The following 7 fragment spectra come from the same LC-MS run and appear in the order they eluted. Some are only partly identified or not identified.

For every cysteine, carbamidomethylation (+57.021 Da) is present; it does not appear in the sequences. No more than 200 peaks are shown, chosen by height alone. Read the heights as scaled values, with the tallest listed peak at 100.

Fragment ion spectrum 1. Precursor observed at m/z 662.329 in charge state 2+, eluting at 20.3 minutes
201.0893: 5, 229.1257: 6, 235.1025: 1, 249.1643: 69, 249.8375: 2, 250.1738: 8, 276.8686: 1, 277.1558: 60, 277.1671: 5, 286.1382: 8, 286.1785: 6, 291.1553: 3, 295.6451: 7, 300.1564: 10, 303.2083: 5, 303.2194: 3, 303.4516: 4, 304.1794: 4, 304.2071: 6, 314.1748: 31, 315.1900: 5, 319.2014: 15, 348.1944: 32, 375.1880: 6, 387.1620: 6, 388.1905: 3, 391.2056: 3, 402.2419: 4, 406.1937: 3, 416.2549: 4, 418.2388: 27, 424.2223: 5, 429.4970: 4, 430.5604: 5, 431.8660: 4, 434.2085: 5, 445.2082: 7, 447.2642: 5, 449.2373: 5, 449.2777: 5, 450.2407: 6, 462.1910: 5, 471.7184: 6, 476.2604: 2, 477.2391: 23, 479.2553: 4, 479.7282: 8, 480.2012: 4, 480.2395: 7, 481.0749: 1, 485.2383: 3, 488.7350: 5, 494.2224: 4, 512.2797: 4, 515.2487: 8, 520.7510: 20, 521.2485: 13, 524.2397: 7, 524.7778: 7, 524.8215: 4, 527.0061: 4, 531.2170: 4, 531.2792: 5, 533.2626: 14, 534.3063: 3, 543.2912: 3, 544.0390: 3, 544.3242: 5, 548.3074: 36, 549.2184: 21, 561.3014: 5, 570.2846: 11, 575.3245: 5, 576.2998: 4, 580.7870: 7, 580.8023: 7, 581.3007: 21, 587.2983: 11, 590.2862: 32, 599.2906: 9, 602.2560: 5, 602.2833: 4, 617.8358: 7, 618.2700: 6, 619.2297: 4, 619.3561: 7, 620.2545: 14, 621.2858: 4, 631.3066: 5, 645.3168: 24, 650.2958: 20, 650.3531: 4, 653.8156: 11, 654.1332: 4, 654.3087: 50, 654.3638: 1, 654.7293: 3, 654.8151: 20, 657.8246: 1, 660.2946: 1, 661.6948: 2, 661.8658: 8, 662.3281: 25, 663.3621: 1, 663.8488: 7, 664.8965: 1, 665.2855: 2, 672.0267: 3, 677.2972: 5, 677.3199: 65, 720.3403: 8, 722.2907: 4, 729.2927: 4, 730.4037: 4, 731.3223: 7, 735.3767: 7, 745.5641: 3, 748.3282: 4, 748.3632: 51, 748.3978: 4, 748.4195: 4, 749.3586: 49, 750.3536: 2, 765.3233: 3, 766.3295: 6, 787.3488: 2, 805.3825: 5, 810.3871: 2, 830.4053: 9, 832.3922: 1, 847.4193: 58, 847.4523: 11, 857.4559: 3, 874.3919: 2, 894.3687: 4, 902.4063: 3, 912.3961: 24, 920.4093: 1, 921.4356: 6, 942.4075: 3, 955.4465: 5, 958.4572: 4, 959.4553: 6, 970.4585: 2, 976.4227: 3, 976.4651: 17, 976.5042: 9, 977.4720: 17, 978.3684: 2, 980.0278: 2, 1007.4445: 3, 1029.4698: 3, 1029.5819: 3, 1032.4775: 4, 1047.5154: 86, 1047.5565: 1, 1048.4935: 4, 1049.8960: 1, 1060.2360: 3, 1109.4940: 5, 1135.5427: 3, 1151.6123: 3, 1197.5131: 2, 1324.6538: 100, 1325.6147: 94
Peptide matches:
  YLAEVASGDDK(fo)K, probability 0.80
  YLAEVASGDDKK(fo), probability 0.05
Positional isomers that this scan does not fully resolve.
Observed mass: 1322.643 Da
What each peak is (top candidate):
mz,ion
303.2083,y2
418.2388,y3
533.2626,y4
590.2862,y5
677.3199,y6
748.3632,y7
847.4193,y8
424.2223,y8²⁺
976.4651,y9
488.7350,y9²⁺
1047.5154,y10
580.7870,y11²⁺
277.1558,b2
348.1944,b3
477.2391,b4
576.2998,b5
286.1785,y2-NH3
515.2487,y4-H2O
660.2946,y6-NH3
731.3223,y7-NH3
830.4053,y8-NH3
958.4572,y9-H2O
959.4553,y9-NH3
479.7282,y9-H2O²⁺
249.1643,a2
653.8156,precursor-NH3²⁺
662.3281,precursor²⁺
300.1564,AEV internal
314.1748,LAE internal
977.4720,y9 13C

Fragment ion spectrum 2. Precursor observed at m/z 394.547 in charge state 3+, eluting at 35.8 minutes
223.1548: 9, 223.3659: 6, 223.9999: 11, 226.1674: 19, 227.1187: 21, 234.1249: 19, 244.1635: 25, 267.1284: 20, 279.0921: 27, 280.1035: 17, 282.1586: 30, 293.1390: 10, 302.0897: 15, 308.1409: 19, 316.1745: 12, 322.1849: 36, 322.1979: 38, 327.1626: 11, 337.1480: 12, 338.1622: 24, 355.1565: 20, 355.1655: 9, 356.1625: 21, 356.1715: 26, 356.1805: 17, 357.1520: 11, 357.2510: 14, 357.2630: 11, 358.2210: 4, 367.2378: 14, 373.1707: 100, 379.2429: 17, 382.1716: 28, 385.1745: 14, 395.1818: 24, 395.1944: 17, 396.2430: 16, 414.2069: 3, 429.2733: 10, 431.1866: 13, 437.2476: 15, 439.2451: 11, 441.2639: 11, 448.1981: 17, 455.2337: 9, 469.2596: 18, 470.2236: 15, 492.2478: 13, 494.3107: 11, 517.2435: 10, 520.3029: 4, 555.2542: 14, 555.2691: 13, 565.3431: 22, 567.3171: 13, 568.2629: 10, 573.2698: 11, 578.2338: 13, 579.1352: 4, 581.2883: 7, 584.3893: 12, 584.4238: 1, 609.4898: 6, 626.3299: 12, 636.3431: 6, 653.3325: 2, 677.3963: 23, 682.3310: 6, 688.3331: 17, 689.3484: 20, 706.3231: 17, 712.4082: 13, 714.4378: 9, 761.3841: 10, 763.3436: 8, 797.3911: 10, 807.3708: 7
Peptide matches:
  (fo)-TKDPFAHLPK, probability 0.75
  T(fo)KDPFAHLPK, probability 0.10
Positional isomers that this scan does not fully resolve.
Observed mass: 1180.619 Da
What each peak is (top candidate):
mz,ion
244.1635,y2
357.2510,y3
494.3107,y4
565.3431,y5
712.4082,y6
373.1707,b3
470.2236,b4
688.3331,b6
355.1655,b3-H2O
807.3708,b7-H2O
322.1849,AHL internal
356.1715,FAH internal

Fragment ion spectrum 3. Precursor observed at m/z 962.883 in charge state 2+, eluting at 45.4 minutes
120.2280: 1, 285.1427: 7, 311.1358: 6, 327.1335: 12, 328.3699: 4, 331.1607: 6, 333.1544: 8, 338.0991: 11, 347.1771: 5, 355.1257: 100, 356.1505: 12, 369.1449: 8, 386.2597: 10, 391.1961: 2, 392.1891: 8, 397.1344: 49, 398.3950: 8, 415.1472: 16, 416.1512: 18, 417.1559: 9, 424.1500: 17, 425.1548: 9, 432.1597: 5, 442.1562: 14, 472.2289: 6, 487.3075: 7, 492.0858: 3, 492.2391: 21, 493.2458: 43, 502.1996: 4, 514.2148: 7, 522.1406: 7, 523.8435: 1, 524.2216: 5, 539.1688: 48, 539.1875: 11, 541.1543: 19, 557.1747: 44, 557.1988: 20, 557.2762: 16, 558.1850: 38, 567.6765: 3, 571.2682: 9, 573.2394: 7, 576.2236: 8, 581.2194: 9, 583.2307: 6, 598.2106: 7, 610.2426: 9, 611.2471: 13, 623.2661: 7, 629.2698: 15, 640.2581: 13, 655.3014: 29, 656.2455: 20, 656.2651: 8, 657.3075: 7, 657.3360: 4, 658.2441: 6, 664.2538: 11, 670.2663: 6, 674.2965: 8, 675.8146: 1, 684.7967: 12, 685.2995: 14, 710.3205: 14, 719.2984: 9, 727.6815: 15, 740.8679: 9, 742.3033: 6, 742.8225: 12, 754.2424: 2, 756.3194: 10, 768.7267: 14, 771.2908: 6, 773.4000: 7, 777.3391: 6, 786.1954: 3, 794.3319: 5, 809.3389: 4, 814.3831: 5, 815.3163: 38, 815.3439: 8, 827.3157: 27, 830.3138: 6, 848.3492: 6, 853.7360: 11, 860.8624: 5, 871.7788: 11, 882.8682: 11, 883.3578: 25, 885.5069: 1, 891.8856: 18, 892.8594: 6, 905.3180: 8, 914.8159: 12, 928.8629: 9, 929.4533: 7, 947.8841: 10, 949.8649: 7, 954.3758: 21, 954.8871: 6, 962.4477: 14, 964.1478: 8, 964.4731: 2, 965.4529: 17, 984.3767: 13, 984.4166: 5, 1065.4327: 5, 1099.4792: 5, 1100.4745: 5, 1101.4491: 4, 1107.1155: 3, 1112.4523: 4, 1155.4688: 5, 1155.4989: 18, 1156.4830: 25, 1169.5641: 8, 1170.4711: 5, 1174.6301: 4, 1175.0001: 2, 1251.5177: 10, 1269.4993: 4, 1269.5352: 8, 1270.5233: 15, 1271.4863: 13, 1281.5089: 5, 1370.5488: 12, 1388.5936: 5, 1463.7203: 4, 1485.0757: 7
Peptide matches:
  NPDN(deam)DVNGPWCYTTDR, probability 0.50
  N(deam)PDNDVNGPWCYTTDR, probability 0.45
Positional isomers that this scan does not fully resolve.
Observed mass: 1923.751 Da
What each peak is (top candidate):
mz,ion
391.1961,y3
492.2391,y4
655.3014,y5
815.3439,y6
1155.4989,y9
1269.5352,y10
684.7967,y11²⁺
742.3033,y12²⁺
327.1335,b3
442.1562,b4
557.1747,b5
656.2455,b6
827.3157,b8
984.3767,y7-NH3
1251.5177,y10-H2O
848.3492,y14-H2O²⁺
424.1500,b4-H2O
539.1688,b5-H2O
954.3758,precursor-NH3²⁺
425.1548,b4-H2O 13C
685.2995,y11²⁺ 13C

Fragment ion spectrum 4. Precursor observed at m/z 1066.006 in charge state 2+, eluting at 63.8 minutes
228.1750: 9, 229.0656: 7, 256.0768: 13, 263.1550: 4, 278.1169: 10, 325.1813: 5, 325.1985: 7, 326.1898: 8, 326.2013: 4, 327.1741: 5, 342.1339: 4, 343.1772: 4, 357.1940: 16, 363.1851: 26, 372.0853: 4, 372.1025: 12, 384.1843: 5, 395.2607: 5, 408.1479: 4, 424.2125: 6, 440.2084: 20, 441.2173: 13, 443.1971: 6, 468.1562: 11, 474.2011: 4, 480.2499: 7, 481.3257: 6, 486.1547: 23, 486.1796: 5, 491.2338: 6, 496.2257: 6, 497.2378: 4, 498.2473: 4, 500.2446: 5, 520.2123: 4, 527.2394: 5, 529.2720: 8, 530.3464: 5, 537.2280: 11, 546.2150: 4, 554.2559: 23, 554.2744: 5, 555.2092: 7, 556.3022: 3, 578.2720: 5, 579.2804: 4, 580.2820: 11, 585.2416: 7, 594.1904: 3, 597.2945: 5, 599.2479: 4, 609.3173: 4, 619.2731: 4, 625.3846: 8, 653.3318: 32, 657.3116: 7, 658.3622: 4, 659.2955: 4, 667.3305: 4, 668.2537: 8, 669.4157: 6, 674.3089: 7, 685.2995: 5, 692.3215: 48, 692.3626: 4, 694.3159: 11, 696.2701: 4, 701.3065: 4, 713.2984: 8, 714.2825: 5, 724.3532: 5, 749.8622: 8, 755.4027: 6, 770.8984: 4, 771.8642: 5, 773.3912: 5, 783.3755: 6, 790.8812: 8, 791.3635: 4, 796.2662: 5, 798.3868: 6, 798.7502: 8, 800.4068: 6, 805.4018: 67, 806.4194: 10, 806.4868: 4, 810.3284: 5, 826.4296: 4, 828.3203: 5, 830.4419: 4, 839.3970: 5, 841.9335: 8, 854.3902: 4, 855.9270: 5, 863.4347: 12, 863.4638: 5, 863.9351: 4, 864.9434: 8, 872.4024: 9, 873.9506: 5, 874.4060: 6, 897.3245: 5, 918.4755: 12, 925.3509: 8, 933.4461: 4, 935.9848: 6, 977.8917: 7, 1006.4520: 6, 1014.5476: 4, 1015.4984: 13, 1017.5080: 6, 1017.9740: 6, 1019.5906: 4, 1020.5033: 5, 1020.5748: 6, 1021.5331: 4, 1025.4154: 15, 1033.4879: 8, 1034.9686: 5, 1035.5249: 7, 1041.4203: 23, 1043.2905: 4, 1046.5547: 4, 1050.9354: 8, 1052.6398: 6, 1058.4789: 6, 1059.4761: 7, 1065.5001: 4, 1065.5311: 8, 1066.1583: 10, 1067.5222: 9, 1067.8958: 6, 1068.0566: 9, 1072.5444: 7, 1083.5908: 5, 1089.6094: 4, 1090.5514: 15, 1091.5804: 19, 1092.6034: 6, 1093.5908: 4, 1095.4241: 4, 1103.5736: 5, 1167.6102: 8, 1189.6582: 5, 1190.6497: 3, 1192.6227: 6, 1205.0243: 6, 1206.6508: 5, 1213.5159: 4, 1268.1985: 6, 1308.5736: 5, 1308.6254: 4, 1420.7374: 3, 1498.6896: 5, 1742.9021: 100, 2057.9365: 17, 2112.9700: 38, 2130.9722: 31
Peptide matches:
  (fo)-NMDPLNDNVATLLNQSTDK, probability 0.90
Formula: C87H143N25O35S
Explained intensity: 33%
Observed mass: 2129.997 Da
What each peak is:
mz,ion
363.1851,y3
578.2720,y5
692.3215,y6
805.4018,y7
918.4755,y8
1090.5514,y10
1189.6582,y11
1742.9021,y16
486.1547,b4
599.2479,b5
713.2984,b6
828.3203,b7
1041.4203,b9
1213.5159,b11
674.3089,y6-H2O
1072.5444,y10-H2O
863.4347,y16-NH3²⁺
256.0768,b2-H2O
372.0853,b3-NH3
468.1562,b4-H2O
696.2701,b6-NH3
925.3509,b8-NH3
1095.4241,b10-NH3
1308.5736,b12-H2O
685.2995,a6
554.2559,PLNDN internal
863.9351,y16-NH3²⁺ 13C

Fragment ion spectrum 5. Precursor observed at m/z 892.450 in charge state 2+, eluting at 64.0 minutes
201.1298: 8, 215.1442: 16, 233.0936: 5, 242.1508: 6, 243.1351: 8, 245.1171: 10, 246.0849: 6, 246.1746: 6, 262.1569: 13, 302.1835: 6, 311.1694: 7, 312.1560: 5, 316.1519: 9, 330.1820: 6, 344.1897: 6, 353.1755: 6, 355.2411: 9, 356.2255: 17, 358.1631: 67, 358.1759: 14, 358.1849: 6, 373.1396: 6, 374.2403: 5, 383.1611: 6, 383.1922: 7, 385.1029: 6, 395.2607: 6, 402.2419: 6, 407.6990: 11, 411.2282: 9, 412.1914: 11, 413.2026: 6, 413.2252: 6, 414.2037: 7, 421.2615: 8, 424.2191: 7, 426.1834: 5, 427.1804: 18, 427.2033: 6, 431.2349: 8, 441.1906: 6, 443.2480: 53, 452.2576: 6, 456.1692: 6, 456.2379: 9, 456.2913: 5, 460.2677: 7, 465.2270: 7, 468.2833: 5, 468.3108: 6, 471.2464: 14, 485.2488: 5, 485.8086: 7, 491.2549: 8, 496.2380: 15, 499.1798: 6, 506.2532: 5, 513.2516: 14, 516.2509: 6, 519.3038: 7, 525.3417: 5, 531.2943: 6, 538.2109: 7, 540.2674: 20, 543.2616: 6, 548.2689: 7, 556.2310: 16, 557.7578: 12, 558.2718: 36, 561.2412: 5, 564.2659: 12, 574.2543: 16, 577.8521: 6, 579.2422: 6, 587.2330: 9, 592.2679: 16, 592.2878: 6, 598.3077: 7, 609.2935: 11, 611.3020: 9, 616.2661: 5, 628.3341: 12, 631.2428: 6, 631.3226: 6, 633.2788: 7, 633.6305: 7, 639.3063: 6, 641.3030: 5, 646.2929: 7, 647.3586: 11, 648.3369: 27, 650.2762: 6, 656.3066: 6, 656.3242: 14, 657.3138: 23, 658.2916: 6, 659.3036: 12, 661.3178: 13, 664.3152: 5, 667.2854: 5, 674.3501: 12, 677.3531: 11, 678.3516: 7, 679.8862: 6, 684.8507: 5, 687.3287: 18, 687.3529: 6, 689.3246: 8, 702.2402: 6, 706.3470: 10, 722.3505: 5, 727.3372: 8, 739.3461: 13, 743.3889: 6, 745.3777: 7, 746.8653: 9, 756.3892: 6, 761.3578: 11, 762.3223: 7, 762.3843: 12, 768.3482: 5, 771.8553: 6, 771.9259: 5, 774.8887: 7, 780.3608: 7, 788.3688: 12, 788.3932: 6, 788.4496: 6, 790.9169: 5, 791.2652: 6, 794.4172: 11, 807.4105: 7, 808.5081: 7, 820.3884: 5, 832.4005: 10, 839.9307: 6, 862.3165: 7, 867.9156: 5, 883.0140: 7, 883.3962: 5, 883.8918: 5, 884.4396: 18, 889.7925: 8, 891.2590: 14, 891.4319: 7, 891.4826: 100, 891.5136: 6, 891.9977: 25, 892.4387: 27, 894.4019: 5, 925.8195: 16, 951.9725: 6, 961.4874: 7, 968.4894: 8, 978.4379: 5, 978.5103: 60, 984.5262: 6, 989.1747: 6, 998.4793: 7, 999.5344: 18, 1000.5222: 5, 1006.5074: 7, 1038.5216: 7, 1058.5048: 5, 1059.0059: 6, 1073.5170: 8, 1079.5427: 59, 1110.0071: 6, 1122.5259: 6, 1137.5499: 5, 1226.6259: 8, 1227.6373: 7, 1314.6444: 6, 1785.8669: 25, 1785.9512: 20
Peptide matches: not identified
Observed mass: 1782.885 Da

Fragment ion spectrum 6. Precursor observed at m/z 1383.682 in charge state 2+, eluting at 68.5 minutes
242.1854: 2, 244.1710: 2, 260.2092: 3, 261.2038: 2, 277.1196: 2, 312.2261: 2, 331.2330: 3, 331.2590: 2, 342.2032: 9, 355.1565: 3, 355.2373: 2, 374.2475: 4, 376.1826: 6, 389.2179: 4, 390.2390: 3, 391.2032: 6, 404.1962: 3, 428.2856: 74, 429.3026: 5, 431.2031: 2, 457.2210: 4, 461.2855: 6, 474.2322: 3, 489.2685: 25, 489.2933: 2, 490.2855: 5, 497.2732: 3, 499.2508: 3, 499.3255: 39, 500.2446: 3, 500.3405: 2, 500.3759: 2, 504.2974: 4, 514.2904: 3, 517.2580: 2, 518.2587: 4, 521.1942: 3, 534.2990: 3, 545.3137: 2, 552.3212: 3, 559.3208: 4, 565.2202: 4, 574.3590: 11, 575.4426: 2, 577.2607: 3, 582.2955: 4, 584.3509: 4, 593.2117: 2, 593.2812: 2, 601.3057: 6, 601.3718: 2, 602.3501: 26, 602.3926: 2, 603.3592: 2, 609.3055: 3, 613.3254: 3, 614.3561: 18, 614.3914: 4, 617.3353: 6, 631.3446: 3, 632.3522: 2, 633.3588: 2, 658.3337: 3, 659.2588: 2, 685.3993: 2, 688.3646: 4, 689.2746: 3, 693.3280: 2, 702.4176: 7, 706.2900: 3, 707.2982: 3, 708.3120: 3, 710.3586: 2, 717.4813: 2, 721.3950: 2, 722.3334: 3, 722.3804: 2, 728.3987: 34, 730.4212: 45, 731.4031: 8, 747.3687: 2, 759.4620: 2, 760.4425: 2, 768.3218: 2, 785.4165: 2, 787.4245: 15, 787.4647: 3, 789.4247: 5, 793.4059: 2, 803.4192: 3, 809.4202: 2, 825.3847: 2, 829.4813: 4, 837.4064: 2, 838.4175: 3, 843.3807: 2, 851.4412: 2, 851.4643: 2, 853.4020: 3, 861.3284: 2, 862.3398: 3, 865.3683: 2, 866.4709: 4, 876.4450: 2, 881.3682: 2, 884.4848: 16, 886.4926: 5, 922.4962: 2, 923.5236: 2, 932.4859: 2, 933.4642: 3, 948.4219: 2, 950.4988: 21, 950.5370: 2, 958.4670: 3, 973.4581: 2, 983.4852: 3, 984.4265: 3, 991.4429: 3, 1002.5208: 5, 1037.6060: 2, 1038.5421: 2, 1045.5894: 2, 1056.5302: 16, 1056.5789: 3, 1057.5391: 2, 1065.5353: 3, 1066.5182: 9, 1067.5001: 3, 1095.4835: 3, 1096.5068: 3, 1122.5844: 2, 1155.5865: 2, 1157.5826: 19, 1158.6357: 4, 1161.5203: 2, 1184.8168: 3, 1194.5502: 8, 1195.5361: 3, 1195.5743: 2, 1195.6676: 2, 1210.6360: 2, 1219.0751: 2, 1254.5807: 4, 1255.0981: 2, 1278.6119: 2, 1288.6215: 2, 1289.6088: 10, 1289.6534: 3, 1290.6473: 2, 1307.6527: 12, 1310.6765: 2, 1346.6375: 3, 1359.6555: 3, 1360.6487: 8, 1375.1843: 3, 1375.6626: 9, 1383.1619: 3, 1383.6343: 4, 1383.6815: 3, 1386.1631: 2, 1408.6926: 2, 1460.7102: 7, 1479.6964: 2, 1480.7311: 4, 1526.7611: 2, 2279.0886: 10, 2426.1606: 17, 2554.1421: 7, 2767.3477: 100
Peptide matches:
  IVEFLQAM(ox)DEITAMTGDGVNDAPALK isolated at M+1, probability 0.35
  IVEFLQSMDEITAMTGDGVNDAPALK isolated at M+1, probability 0.30
  IVEFLQ(deam)SMDEITAMTGDGVNDAPALK, probability 0.25
Observed mass: 2765.349 Da (M+1 peak)
What each peak is (top candidate):
mz,ion
331.2330,y3
428.2856,y4
499.3255,y5
614.3561,y6
728.3987,y7
884.4848,y9
1056.5302,y11
1157.5826,y12
1288.6215,y13
1359.6555,y14
1460.7102,y15
342.2032,b3
489.2685,b4
602.3501,b5
730.4212,b6
242.1854,y2-H2O
866.4709,y9-H2O
1038.5421,y11-H2O
722.3334,y15-NH3²⁺
584.3509,b5-H2O
574.3590,a5
702.4176,a6
277.1196,EF internal
389.2179,FLQ internal
518.2587,EFLQ internal
603.3592,b5 13C
1057.5391,y11 13C
1360.6487,y14 13C

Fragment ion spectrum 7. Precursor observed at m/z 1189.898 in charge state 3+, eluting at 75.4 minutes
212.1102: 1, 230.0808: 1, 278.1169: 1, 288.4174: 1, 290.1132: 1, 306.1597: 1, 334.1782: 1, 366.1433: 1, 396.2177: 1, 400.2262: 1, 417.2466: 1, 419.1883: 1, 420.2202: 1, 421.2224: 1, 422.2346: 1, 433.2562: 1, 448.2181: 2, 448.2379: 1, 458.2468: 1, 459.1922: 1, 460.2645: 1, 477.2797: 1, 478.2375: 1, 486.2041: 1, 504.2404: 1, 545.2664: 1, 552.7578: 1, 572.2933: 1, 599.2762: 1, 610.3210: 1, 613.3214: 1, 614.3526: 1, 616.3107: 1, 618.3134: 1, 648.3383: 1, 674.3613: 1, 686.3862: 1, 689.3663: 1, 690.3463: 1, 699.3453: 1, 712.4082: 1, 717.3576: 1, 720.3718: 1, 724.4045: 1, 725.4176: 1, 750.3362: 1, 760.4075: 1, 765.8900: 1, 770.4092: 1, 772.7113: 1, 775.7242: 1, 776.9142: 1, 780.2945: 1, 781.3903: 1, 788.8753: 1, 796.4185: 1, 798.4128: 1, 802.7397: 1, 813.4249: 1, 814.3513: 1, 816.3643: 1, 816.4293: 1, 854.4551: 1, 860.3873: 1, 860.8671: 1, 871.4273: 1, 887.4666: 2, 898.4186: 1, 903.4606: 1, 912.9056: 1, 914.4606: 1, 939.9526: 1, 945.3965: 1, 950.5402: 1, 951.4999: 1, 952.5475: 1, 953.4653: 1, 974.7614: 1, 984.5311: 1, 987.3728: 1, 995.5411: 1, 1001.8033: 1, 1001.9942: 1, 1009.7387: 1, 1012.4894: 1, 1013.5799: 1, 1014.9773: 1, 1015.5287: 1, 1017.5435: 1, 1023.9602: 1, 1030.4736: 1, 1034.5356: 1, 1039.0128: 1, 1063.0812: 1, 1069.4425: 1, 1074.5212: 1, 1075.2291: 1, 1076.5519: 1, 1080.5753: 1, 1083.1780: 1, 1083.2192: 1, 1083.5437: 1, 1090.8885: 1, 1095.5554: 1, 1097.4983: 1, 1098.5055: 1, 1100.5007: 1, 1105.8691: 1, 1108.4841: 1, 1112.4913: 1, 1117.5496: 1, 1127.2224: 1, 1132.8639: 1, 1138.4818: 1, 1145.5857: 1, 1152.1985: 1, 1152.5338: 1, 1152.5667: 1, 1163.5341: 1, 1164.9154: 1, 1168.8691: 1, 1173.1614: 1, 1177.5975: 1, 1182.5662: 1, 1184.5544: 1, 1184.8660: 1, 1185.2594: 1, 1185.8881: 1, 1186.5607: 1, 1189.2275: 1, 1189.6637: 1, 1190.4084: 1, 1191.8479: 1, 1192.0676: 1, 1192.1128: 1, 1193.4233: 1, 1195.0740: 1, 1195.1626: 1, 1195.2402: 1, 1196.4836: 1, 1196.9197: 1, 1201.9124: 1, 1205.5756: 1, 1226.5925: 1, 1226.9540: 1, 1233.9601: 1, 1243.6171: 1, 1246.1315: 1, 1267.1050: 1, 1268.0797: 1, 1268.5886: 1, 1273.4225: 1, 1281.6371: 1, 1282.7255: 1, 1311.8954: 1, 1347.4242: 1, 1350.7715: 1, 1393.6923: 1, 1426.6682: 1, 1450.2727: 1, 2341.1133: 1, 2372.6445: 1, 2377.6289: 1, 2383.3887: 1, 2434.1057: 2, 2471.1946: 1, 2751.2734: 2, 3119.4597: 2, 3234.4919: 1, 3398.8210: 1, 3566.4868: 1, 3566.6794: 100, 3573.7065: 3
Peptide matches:
  IGYNPATVAFVPISGWHGDNM(ox)LEASPNVSGYMR isolated at M+1, probability 0.20
  IGYNPATVAFVPISGWHGDNMLEASPNVSGYM(ox)R isolated at M+1, probability 0.15
  IGYNPATVAFVPISGWHGDNMLEASP(ox)NVSGYMR isolated at M+1, probability 0.05
  IGYNPATVAFVP(ox)ISGWHGDNMLEASPNVSGYMR isolated at M+1, probability 0.05
Positional isomers that this scan does not fully resolve.
Observed mass: 3566.672 Da (M+1 peak)
What each peak is (top candidate):
mz,ion
306.1597,y2
1112.4913,y20²⁺
2434.1057,y22
2751.2734,y25
3119.4597,y29
1132.8639,y31³⁺
334.1782,b3
448.2181,b4
616.3107,b6
717.3576,b7
816.4293,b8
887.4666,b9
1034.5356,b10
699.3453,b7-H2O
798.4128,b8-H2O
689.3663,a7
3566.6794,precursor

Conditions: Proteins were subjected to digestion with trypsin. Measured on timsTOF Pro.